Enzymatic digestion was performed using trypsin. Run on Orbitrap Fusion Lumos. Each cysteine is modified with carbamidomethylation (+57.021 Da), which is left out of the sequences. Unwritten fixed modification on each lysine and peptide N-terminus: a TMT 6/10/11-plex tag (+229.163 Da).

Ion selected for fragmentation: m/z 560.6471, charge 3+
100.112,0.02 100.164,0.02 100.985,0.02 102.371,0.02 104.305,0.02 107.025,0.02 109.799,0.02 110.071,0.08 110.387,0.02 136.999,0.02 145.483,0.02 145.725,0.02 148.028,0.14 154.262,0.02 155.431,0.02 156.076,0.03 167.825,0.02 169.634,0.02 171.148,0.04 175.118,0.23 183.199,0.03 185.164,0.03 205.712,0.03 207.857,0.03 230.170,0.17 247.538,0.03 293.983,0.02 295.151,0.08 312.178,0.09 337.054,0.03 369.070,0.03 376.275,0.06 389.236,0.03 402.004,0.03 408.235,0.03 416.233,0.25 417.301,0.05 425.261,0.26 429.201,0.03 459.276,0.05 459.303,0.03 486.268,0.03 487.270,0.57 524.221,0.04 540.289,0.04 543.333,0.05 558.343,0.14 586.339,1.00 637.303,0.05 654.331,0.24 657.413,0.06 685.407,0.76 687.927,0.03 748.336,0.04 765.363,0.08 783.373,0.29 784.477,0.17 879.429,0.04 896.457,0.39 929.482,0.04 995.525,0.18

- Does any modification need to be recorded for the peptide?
  No reportable modification.

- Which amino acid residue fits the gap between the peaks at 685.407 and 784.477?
  The gap equals 99.070 and corresponds to valine (V), which has a residue mass of 99.068.

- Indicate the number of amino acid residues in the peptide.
  Peptide length = 13 residues.

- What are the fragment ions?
  110.071 H immonium, 175.118 y1, 230.170 intact tag, 295.151 y2-NH3, 312.178 y2, 408.235 y3-NH3, 416.233 b2, 425.261 y3, 459.276 a3, 487.270 b3, 540.289 y4, 558.343 a4, 586.339 b4, 637.303 y5-NH3, 654.331 y5, 657.413 a5, 685.407 b5, 765.363 y6-H2O, 783.373 y6, 784.477 b6, 879.429 y7-NH3, 896.457 y7, 995.525 y8

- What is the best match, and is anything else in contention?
  ADAVVVLENDLHR
How sure: almost certain
Other contenders: none in contention